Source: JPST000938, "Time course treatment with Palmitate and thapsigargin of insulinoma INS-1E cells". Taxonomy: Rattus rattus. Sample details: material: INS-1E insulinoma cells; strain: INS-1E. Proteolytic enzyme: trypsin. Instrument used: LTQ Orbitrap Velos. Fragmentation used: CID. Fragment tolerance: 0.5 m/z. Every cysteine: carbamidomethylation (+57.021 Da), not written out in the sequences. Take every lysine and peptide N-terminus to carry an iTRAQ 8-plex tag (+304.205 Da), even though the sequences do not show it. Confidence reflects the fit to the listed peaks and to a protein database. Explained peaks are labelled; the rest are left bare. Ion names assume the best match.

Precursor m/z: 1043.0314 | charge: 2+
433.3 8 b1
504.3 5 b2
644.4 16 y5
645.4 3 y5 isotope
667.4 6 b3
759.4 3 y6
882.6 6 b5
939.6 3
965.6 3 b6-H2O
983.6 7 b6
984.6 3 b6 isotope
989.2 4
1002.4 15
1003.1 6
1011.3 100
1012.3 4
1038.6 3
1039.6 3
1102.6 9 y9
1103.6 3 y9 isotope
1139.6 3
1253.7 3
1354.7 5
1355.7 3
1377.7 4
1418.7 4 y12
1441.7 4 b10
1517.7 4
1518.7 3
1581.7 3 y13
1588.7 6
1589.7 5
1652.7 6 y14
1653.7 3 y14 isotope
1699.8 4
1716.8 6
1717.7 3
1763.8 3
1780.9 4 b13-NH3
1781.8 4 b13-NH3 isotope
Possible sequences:
  QAYTNTPM(ox)VDNELLR, 0.99
Modifications: oxidation on M8
Chemical formula: C82[13C]7H145N24[15N]O30S
Precursor error: -1.6 ppm
Cleavages seen: 7 of 14
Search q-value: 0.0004
Observed mass: 2084.048 Da
Residues the ladder does not order: T4-N5, P7-V9, N11-R15